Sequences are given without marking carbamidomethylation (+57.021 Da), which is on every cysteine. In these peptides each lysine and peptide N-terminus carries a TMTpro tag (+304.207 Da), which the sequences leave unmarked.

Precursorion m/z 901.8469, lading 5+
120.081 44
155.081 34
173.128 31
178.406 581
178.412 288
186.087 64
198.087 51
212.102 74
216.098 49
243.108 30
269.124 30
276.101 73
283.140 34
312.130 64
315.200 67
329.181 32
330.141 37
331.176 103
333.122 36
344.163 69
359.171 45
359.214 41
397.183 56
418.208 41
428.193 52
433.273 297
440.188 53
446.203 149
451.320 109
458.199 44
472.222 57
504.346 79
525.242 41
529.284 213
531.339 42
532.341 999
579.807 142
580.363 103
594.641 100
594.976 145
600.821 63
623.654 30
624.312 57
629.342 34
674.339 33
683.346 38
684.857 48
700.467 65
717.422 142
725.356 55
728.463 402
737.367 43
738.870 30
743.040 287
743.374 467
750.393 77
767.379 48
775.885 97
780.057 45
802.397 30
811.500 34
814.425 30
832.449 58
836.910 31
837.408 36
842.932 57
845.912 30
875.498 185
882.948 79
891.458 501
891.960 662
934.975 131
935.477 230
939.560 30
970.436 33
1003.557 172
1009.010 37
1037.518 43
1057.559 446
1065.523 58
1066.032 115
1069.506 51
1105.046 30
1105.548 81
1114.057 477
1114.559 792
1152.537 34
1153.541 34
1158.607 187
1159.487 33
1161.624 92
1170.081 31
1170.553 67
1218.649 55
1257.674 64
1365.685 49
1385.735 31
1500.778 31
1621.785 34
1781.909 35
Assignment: QVPVM(+15.99)QGTGM(+15.99)QGASIQGGSQPGGFSPGQNQVTPQDHEK
Estimated confidence: high
Chemical formula: C177[13C]14H304N52[15N]4O65S2 | Precursor error: -0.3 ppm | Bonds covered: 23 of 37 | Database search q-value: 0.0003 | Organism: Homo sapiens | Measured neutral mass: 4504.198 Da | Stretches of unproven order: P3-V4, G7-T8, Q11-Q20, G22-F24, P33-Q34
Fragment annotation: 120.081 (immonium F); 155.081 (internal PG); 186.087 (internal QG); 198.087 (internal SQ-H2O); 212.102 (internal PGG); 216.098 (internal SQ); 243.108 (internal QN); 276.101 (internal M(+15.99)Q); 283.140 (internal QPG); 329.181 (internal SIQ); 330.141 (internal QGGS); 333.122 (internal M(+15.99)QG); 344.163 (internal PVM(+15.99)); 359.171 (internal PGGF); 359.214 (y3++); 397.183 (internal PGQN); 433.273 (b1); 446.203 (internal PGGFS); 451.320 (y1); 472.222 (internal PVM(+15.99)Q); 504.346 (a2); 525.242 (internal PGQNQ); 529.284 (y6++); 532.341 (b2); 579.807 (y7++); 580.363 (y2); 594.641 (y13+++); 594.976 (y13+++ isotope); 623.654 (y14+++); 624.312 (internal PGQNQV); 629.342 (y8++); 684.857 (y9-NH3++); 700.467 (a4); 717.422 (y3); 728.463 (b4); 743.040 (y18+++); 743.374 (y18+++ isotope); 750.393 (y10++); 811.500 (b5-CH4SO); 814.425 (y11++); 832.449 (y4); 842.932 (y12++); 875.498 (b5); 882.948 (y13-NH3++); 891.458 (y13++); 891.960 (y13++ isotope); 934.975 (y14++); 935.477 (y14++ isotope); 939.560 (b6-CH4SO); 1003.557 (b6); 1057.559 (y6); 1065.523 (y17++); 1066.032 (y17++ isotope); 1105.046 (y18-H2O++); 1105.548 (y18-NH3++); 1114.057 (y18++); 1114.559 (y18++ isotope); 1158.607 (y7); 1161.624 (b8); 1218.649 (b9); 1257.674 (y8); 1365.685 (b10); 1385.735 (y9); 1781.909 (y13)

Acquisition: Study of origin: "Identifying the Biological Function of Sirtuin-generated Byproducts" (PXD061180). The sample was prepared from Homo sapiens. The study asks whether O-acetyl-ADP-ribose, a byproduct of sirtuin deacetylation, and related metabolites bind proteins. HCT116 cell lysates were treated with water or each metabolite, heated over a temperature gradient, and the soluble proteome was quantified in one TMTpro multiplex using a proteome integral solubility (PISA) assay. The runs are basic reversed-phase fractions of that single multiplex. Sample conditions: strain: HCT116; material: cell lysate; extract: soluble fraction after 48-58 °C heat gradient; multiplexed treatments: water control, O-acetyl-ADP-ribose, ADP-ribose, nicotinamide, NAD, AMP (1 mM each). The peptides come from proteins digested with trypsin. Measured on Orbitrap Fusion Lumos (HCD).